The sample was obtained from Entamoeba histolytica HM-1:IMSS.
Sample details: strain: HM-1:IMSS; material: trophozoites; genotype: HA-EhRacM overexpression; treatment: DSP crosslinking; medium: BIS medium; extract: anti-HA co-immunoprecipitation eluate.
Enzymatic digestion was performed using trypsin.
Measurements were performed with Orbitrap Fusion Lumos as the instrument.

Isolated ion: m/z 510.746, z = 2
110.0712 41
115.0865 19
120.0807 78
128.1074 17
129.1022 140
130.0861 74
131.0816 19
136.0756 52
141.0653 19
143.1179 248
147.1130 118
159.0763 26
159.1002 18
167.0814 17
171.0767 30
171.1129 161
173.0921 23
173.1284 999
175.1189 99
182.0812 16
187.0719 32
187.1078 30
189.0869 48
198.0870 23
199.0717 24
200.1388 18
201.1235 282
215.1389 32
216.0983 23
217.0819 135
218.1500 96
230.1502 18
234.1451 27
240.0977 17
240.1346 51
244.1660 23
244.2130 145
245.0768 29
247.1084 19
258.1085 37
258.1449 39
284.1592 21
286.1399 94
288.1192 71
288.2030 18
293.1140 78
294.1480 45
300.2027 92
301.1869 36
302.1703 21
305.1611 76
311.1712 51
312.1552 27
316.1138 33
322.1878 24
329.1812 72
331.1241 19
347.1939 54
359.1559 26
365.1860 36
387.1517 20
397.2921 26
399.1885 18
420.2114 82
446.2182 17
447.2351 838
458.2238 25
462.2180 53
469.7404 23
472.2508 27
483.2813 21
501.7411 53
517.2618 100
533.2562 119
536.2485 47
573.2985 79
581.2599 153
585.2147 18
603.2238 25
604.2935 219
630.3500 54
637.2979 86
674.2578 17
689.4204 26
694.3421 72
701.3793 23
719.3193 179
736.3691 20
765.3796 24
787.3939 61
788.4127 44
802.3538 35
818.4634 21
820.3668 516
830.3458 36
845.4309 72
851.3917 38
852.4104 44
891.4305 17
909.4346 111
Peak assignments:
- 129.1022: y1-H2O
- 130.0861: y1-NH3
- 147.1130: y1
- 173.1284: a2
- 200.1388: y2-H2O
- 201.1235: b2
- 218.1500: y2
- 258.1085: int DAA
- 284.1592: b3-H2O
- 288.1192: int TDA
- 302.1703: b3
- 316.1138: int ADE
- 329.1812: y3-H2O
- 347.1939: y3
- 359.1559: int TDAA
- 387.1517: int AADE
- 399.1885: b4-H2O
- 458.2238: y9-H2O^2
- 462.2180: y4
- 501.7411: prec-H2O^2
- 533.2562: y5
- 604.2935: y6
- 719.3193: y7
- 802.3538: y8-H2O
- 820.3668: y8
ID: SLTDAADEAK, 99%
Mods: none | Molecular formula: C41H69N11O19 | Theoretical neutral mass: 1019.4771 Da | Protein match: Receptor protein kinase, putative (EHI_037140, C4M7N9) | Organism: Entamoeba histolytica | Order not fixed by the main ion series: S1-L2
Likely interfering peptide: GIDVTGGM[+15.9949]AGK [z=2] - b2 171.1129, b3 286.1399, y6 536.2485, y7 637.2979, y8 736.3691, y9 851.3917